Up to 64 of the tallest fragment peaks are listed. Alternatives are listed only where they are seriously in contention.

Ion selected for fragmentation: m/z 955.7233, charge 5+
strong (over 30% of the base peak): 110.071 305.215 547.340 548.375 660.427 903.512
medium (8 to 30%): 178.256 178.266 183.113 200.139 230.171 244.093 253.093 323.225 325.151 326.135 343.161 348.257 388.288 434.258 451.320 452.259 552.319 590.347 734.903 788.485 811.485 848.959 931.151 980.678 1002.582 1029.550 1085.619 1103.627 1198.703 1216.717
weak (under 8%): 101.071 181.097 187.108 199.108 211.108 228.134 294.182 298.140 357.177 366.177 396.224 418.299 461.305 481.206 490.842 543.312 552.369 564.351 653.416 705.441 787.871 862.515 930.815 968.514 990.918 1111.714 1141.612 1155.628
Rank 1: (tmtpro)-EIIQDVTLHDLDVANARPQGGQDILSMMGQLMK(tmtpro)PK(tmtpro)
Confidence: very high
Alternative assignments: none in contention
Chemical formula: C189[13C]21H352N50[15N]6O62S3
Intensity explained: 64%
Bonds covered: 17 of 34
From protein: RuvB-like 1 (Ruvbl1, P60122)
Location: 233-267
Taxon: Mus musculus
Observed mass: 4773.580 Da
Stretches of unproven order: H9-D10, L11-D12, V13-D23, L25-M28, G29-L31
Peak identities: 101.071: Imm-Q, 110.071: Imm-H, 244.093: int QD, 253.093: int HD, 305.215: tag ion, 343.161: int QDV, 357.177: int IQD, 366.177: int LHD, 434.258: b1, 451.320: y1, 481.206: int HDLD, 490.842: y3^2, 547.340: b2, 548.375: y2, 564.351: int MK(tmtpro), 660.427: b3, 705.441: y7^2, 734.903: b10^2, 788.485: b4, 848.959: b12^2, 903.512: b5, 930.815: b23^3, 968.514: b24^3, 980.678: y3, 1002.582: b6, 1085.619: b7-H2O, 1103.627: b7, 1111.714: y4, 1198.703: b8-H2O, 1216.717: b8

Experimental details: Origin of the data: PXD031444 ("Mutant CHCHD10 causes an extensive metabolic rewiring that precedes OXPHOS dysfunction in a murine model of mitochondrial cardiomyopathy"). Biological source: Mus musculus. Recorded for this sample: material: heart. Proteins were subjected to digestion with trypsin. Which instrument and fragmentation? Orbitrap Fusion Lumos and HCD.